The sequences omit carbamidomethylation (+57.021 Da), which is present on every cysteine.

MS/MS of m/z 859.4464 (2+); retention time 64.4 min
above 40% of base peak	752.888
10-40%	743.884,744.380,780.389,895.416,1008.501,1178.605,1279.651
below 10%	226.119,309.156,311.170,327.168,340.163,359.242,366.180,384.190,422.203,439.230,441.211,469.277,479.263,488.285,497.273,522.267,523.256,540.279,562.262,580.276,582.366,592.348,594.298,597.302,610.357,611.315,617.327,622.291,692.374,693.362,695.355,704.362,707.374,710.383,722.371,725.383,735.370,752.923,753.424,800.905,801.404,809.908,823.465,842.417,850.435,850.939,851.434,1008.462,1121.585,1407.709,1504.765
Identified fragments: y3 359.242 | y4 488.285 | y5 617.327 | y6 780.389 | y7 895.416 | y8 1008.501 | y9 1121.585 | y10 1178.605 | y11 1279.651 | y12 1407.709 | y12²⁺ 704.362 | y13 1504.765 | y13²⁺ 752.888 | y14²⁺ 809.908 | b3 311.170 | b4 439.230 | b5 540.279 | b6 597.302 | b7 710.383 | b8 823.465 | y12-H2O²⁺ 695.355 | y13-H2O²⁺ 743.884 | y13-NH3²⁺ 744.380 | y14-H2O²⁺ 800.905 | b4-NH3 422.203 | b5-H2O 522.267 | b5-NH3 523.256 | b6-NH3 580.276 | b7-H2O 692.374 | b7-NH3 693.362 | precursor-H2O²⁺ 850.435 | internal PQ 226.119 | internal PQT-H2O 309.156 | internal PQT 327.168 | internal NPQ 340.163 | internal PQTG 384.190 | internal NPQT 441.211 | internal PQTGL 497.273 | internal PQTGLI 610.357 | y14-H2O²⁺ 13C 801.404 | precursor-H2O²⁺ 13C 850.939 | precursor-H2O²⁺ 13C2 851.434
What it could be:
#1 VNPQTGLIDYEELAR (prob. 99%)
Calculated mass: 1716.8683 Da | Share of listed intensity explained: 89% | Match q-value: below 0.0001 | Neutral mass: 1716.878 Da | Order not fixed by the main ion series: L13-R15

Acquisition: organism=Adineta vaga. Sample conditions: material: whole animal soluble protein extract. The protease used was trypsin. Acquired on timsTOF Pro.